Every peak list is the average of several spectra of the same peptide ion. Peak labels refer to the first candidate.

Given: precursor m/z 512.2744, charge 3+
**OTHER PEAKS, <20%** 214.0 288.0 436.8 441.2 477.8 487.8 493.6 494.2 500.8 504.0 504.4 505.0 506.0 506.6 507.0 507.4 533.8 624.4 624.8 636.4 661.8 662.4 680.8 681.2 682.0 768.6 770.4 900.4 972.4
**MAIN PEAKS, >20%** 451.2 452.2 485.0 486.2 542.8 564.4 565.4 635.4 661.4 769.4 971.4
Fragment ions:
* 214.0 = b2
* 288.0 = y2
* 441.2 = y7^2+
* 451.2 = y3
* 452.2 = y3 isotope
* 486.2 = b9^2+
* 533.8 = b10-H2O^2+
* 542.8 = b10^2+
* 564.4 = y4 or y9^2+
* 624.4 = b11^2+
* 635.4 = y5
* 636.4 = y5 isotope
* 661.4 = y11^2+
* 680.8 = b12^2+
* 769.4 = b7
* 770.4 = b7 isotope
* 900.4 = b8
* 971.4 = b9
* 972.4 = b9 isotope
Likeliest peptide: VNPPVFDMALYLR, 0.99
PTMs: none; Chemical formula: C72H111N17O18S; Theoretical neutral mass: 1533.8014 Da; Intensity explained: 70%; Bond coverage: 8 of 12; Residues the ladder does not order: V1-N2, P3-F6

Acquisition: Taxonomy: Danio rerio. The technique used to fragment the peptides was CID. Fragment m/z values are accurate only to about 0.5.